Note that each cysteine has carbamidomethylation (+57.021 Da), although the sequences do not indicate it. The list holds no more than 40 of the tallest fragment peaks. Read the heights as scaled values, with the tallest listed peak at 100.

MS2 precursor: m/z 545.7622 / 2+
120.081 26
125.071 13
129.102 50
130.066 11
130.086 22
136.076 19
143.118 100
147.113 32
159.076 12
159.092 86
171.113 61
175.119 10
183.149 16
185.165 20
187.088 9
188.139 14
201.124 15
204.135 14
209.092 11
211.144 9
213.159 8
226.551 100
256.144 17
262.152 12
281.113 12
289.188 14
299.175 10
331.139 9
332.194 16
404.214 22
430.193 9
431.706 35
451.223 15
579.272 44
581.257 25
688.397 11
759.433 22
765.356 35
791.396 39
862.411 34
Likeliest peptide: IDPWSTESR (99%)
Calculated mass: 1089.5091 Da
Precursor mass error: +0.7 ppm
Share of listed intensity explained: 26%
Precursor neutral mass: 1089.510 Da
Stretches of unproven order: I1-D2, S5-E7
Fragment assignments:
- Imm-W, 159.092
- y1, 175.119
- a2, 201.124
- y2, 262.152
- y7(2+), 431.706
- y5, 579.272
- y6, 765.356
- y7, 862.411

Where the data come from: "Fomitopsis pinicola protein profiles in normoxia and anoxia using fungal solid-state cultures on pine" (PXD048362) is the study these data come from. Sample source (organism): Fomitopsis pinicola. The digest was prepared with trypsin. Analysis was carried out on Orbitrap Exploris 480.